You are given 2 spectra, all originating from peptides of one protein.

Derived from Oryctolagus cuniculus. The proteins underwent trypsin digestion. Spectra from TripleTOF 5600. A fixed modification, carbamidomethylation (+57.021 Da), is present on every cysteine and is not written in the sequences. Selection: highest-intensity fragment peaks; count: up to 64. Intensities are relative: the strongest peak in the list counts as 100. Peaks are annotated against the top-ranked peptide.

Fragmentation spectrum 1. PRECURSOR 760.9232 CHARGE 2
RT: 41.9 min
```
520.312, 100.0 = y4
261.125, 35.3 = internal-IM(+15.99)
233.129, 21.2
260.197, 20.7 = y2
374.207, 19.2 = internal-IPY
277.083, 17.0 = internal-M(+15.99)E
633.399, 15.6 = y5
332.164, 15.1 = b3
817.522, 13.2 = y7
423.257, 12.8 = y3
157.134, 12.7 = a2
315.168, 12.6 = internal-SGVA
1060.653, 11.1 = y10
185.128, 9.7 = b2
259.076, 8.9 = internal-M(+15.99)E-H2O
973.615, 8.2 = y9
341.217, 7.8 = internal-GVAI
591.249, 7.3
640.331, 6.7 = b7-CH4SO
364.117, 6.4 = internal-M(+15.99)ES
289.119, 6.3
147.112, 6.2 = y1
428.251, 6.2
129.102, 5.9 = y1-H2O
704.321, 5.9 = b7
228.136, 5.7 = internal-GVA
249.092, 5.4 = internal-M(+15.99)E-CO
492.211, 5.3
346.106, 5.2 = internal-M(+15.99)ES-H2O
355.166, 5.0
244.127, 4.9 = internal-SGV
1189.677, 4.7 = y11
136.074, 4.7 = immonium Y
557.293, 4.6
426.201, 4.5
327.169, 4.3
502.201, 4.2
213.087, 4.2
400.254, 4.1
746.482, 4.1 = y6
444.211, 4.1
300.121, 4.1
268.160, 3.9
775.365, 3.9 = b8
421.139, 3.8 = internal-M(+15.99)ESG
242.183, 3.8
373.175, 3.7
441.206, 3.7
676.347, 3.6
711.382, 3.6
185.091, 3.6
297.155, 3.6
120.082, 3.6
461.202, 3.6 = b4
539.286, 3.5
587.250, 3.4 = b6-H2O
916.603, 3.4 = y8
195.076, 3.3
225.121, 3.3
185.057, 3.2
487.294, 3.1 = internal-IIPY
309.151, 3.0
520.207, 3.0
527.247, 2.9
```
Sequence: AIM(+15.99)ESGVAIIPYLK
Confidence: 99%
Alternative assignments: none found

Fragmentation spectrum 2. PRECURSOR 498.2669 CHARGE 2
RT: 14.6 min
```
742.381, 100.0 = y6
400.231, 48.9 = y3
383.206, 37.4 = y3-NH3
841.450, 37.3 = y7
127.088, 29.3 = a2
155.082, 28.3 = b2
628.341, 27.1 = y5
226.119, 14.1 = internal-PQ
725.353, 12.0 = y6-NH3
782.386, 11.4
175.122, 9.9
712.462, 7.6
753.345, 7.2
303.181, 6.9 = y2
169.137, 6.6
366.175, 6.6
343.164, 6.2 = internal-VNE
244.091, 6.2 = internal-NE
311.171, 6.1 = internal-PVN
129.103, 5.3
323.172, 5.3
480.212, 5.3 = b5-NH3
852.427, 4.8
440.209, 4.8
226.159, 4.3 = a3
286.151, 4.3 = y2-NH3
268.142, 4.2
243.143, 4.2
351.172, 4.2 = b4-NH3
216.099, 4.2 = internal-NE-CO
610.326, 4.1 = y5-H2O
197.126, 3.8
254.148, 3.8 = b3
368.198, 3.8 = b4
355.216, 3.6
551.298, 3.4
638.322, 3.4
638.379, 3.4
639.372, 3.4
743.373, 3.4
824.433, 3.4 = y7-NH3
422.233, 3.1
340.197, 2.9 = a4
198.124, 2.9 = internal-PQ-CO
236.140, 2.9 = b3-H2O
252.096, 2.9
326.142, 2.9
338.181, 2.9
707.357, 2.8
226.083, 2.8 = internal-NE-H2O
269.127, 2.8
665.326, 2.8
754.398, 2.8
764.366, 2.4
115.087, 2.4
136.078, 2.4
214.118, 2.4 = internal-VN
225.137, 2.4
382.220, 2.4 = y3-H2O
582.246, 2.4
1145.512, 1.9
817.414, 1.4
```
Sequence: GPVNEVPQR
Confidence: 99%
Alternative assignments: none found

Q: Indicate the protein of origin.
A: Carboxylic ester hydrolase (CES5A, G1SRM0).

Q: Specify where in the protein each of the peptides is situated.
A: GPVNEVPQR (25-33), AIMESGVAIIPYLK (248-261).

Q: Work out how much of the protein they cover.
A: Coverage: 23 of 575 residues, 4%.